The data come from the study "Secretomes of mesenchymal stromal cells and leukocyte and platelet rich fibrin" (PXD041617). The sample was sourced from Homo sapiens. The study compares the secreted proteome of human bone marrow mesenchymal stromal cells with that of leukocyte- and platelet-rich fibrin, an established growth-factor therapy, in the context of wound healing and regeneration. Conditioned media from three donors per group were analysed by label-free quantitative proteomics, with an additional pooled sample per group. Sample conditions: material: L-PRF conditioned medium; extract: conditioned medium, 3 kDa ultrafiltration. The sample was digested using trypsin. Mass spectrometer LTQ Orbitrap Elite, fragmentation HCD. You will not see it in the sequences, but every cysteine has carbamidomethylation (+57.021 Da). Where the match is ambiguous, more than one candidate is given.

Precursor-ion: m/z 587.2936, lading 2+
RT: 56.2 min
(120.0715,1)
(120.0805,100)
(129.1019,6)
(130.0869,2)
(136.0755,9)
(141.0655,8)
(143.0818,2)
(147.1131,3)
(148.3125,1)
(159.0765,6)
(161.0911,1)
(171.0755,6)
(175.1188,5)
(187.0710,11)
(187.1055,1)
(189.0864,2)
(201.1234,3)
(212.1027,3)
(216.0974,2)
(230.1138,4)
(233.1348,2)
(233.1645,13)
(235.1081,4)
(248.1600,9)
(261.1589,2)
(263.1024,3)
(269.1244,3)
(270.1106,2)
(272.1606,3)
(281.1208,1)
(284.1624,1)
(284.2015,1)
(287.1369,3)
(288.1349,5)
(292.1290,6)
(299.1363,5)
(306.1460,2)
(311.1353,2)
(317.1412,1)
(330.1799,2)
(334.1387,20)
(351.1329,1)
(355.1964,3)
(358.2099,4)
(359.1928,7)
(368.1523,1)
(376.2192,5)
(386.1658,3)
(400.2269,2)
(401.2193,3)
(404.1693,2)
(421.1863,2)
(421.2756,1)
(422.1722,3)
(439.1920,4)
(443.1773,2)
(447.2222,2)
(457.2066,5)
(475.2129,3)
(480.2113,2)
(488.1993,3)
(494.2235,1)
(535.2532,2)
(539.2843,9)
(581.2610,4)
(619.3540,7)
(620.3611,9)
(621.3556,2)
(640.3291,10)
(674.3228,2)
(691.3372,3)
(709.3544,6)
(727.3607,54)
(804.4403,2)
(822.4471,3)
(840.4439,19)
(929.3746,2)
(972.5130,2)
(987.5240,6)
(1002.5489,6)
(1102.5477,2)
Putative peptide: ADFLSTYQTK
Probability: 99%
Competing matches: nothing close
Mods: none
Molecular formula: C53H80N12O18
Precursor error: +1.1 ppm
Matched intensity: 72%
Bond coverage: 9 of 9
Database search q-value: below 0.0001
From protein: Fibrinogen gamma chain (FGG, P02679)
Position in protein: 52-61
Protein's organism: Homo sapiens
Observed mass: 1172.573 Da
Specificity: one end was not made by the enzyme
Fragment ions:
147.1131 y1
248.1600 y2
376.2192 y3
539.2843 y4
640.3291 y5
727.3607 y6
840.4439 y7
987.5240 y8
1102.5477 y9
187.0710 b2
334.1387 b3
447.2222 b4
129.1019 y1-H2O
130.0869 y1-NH3
358.2099 y3-H2O
359.1928 y3-NH3
709.3544 y6-H2O
159.0765 a2
306.1460 a3
161.0911 int. ST-CO
171.0755 int. ST-H2O
189.0864 int. ST
201.1234 int. LS
212.1027 int. QT-H2O
230.1138 int. QT
233.1645 int. FL-CO
235.1081 int. DF-CO
261.1589 int. FL
263.1024 int. DF
292.1290 int. YQ
480.2113 int. STYQ
494.2235 int. TYQT
120.0805 F immonium
136.0755 Y immonium